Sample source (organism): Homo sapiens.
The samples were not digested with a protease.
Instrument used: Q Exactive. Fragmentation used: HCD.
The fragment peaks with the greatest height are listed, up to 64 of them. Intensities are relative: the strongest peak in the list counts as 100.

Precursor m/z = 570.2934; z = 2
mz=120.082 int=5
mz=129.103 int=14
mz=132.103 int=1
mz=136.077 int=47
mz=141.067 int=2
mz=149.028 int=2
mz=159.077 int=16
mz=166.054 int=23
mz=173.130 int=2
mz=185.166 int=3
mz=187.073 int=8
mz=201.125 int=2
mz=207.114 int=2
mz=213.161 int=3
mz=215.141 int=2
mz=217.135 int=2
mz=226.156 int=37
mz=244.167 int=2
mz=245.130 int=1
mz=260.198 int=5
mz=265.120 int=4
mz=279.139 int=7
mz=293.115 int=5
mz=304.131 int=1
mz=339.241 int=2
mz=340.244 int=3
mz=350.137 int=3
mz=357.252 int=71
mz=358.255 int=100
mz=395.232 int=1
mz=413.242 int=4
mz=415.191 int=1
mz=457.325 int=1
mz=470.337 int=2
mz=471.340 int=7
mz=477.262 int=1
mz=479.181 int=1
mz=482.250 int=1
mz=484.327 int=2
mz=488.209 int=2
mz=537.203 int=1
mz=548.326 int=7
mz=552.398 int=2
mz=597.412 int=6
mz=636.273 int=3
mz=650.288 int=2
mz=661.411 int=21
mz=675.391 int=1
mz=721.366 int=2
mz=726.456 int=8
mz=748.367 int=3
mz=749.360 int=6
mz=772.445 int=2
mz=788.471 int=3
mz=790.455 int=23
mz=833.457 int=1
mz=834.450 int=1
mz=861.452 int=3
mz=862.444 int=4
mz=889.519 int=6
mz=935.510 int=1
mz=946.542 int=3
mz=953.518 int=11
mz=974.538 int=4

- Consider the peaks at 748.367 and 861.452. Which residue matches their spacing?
  Observed 113.085, residue mass 113.084, matched to leucine or isoleucine (L/I).

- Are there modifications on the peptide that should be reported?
  Yes, this peptide has oxidation on M9.

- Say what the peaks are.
  166.054	y_1
279.139	y_2
548.326	y_4
661.411	y_5
790.455	y_6
953.518	y_7
477.262	y_7^2+
187.073	b_2
350.137	b_3
479.181	b_4
748.367	b_6
861.452	b_7
974.538	b_8
215.141	y_2-CH4SO
484.327	y_4-CH4SO
597.412	y_5-CH4SO
726.456	y_6-CH4SO
772.445	y_6-H2O
889.519	y_7-CH4SO
935.510	y_7-H2O
159.077	a_2
833.457	a_7
946.542	a_8
136.077	Y immonium

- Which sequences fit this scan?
  DAYEIRLLM[Oxidation] - high

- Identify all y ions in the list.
  y1, y2, y4, y5, y6 and y7.

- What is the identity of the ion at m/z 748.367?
  m/z 748.367 is labelled b_6, which refers to the first 6 residues (DAYEIR), charge 1+.

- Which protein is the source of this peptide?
  Peroxisomal membrane protein 11B (PEX11B, O96011), residues 138 to 146.

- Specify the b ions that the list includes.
  b2, b3, b4, b6, b7 and b8.